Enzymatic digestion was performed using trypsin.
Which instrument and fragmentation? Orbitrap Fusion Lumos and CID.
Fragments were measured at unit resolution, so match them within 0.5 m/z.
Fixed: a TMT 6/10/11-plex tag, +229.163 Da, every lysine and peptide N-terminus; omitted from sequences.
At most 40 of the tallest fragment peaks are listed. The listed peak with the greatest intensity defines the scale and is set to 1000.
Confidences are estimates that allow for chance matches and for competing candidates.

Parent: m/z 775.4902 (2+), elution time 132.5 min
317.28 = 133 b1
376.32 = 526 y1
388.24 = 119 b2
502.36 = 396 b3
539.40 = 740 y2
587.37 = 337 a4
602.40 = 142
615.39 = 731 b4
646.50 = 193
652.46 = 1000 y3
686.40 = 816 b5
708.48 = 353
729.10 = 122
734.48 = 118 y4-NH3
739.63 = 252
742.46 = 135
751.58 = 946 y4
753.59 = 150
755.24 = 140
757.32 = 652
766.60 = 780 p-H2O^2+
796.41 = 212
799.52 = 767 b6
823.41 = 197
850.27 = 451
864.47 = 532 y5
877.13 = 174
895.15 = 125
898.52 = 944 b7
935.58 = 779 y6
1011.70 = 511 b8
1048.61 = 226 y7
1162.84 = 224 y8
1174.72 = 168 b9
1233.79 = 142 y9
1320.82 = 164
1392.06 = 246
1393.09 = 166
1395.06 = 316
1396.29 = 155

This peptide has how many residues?
10 amino acid residues.

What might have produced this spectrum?
SANIALVLYK (near certain)